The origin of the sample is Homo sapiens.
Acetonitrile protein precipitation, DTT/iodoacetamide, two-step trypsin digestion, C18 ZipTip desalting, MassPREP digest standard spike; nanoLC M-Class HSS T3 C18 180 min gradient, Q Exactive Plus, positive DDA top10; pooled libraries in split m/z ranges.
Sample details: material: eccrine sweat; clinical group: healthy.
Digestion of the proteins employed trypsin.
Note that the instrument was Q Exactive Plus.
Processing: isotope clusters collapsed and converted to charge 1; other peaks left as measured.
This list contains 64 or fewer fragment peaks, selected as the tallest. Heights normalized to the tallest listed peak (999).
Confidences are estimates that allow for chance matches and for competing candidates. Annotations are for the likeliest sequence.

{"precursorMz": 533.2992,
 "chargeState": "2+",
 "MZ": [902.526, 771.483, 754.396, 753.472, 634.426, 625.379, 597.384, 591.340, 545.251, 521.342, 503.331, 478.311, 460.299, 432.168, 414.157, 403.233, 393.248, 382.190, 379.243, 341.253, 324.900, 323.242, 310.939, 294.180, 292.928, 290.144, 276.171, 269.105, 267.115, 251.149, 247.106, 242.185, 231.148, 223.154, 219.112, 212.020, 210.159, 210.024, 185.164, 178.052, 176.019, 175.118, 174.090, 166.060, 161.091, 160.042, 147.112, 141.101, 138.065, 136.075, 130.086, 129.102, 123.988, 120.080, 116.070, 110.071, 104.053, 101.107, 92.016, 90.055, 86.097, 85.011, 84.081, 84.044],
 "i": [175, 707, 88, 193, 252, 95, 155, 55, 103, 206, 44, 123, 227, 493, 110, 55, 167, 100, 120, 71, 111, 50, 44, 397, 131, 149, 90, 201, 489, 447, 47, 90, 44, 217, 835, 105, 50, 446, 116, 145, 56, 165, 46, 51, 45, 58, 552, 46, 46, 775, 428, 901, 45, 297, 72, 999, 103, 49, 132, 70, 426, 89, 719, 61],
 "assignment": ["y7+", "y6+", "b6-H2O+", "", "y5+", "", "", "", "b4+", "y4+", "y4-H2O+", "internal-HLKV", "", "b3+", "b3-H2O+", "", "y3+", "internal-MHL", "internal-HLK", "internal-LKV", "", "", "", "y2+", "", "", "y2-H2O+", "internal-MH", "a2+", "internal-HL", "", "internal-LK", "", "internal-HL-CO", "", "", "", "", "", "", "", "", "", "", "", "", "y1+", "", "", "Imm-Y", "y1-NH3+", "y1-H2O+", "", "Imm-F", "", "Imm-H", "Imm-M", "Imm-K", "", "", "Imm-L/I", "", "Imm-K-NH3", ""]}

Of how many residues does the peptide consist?
It has 8 residues.

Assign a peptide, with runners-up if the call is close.
YMHLKVFK
ID confidence: very high, 99%

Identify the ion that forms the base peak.
Peak at m/z 110.071, assigned Imm-H: the immonium ion of histidine.

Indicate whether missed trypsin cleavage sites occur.
1, after K5.

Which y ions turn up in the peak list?
y1, y2, y3, y4, y5, y6 and y7.